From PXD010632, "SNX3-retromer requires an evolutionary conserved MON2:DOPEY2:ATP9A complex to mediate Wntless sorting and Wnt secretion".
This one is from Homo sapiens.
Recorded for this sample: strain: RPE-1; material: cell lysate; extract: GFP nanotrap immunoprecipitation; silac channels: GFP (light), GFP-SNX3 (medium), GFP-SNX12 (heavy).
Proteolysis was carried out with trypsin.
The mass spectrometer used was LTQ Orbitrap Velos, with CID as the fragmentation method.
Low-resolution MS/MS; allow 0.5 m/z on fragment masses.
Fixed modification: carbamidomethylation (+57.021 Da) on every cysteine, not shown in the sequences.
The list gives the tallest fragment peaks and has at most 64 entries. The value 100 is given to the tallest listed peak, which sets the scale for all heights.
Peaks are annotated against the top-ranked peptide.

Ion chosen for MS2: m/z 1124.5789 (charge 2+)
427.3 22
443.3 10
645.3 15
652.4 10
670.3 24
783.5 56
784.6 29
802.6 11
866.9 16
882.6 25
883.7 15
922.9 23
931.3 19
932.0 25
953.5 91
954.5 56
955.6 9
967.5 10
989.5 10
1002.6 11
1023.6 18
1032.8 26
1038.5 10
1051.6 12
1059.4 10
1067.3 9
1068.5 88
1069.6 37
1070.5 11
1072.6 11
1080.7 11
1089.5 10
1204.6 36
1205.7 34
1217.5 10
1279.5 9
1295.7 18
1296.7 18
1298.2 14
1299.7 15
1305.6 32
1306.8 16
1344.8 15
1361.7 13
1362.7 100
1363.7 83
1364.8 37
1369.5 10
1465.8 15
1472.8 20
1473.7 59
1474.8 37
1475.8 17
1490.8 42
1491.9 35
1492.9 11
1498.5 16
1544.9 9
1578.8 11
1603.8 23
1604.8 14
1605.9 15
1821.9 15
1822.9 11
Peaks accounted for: 427.3 -> y3 +LER[+10.0083], 670.3 -> y5 +QD, 783.5 -> y6 +I, 953.5 -> y8 +AV, 1068.5 -> y9 +D, 1204.6 -> y10 +K[+8.0142], 1305.6 -> y11 +T, 1362.7 -> y12 +G, 1490.8 -> y13 +Q, 1603.8 -> y14 +I, 802.6 -> y14++, 866.9 -> y15++ +E, 645.3 -> b6, 1295.7 -> b12, 1465.8 -> b14 +AV, 1578.8 -> b15 +I, 1821.9 -> b17 +QD, 652.4 -> y5-H2O, 1051.6 -> y9-NH3, 1472.8 -> y13-H2O, 1473.7 -> y13-NH3, 1023.6 -> y18-H2O++ or b19-H2O++, 1032.8 -> y18++ or b19++, 784.6 -> y6 isotope, 954.5 -> y8 isotope, 1069.6 -> y9 isotope, 1205.7 -> y10 isotope, 1296.7 -> b12 isotope, 1306.8 -> y11 isotope, 1363.7 -> y12 isotope, 1474.8 -> y13-NH3 isotope, 1491.9 -> y13 isotope, 1604.8 -> y14 isotope, 1822.9 -> b17 isotope
Proposed peptide: IASDEEIQGTK[+8.0142]DAVIQDLER[+10.0083] - confident, 99%
Theoretical neutral mass: 2247.1349 Da
Intensity explained: 73%
Protein: Palladin (PALLD, Q8WX93)
Protein positions: 891-910
Neutral mass: 2247.143 Da
Residues the ladder does not order: I1-E5, A13-V14, Q16-D17, L18-R20